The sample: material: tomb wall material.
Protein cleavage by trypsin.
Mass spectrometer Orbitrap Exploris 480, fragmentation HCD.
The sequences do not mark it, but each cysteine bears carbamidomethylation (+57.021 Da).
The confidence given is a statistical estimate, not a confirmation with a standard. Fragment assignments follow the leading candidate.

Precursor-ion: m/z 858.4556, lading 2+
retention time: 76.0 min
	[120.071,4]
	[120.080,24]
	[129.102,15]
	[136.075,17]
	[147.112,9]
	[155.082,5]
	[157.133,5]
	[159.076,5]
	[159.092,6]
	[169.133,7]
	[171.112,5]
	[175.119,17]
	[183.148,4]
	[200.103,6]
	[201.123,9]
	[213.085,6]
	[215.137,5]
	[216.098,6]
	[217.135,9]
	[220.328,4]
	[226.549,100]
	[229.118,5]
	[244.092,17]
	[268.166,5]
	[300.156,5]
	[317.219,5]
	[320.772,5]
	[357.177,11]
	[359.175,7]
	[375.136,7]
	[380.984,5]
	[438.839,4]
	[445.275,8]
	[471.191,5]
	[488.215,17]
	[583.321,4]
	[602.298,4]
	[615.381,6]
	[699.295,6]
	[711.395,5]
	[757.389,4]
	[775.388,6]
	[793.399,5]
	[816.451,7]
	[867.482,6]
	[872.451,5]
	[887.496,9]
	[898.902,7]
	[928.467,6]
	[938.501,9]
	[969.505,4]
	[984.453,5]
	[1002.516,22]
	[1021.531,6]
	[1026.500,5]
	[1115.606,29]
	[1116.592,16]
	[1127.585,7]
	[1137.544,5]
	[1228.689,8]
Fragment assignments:
147.112: y1 +K
317.219: y3 +AV
445.275: y5 +GA
615.381: y7 +GL
816.451: y9 +SN
887.496: y10 +A
1002.516: y11 +D
1115.606: y12 +L
1228.689: y13 +I
359.175: b3 +LMN
488.215: b4 +E
129.102: y1-H2O
793.399: y16-NH3++
471.191: b4-NH3
217.135: a2
200.103: internal GAA
300.156: internal LDA
357.177: internal NEI
Candidate sequences:
1. LMNEILDASNGLGAAVK (likely, 70%)
2. LMNELLDASNGLGAAVK (unlikely, 25%)
Neutral mass: 1714.897 Da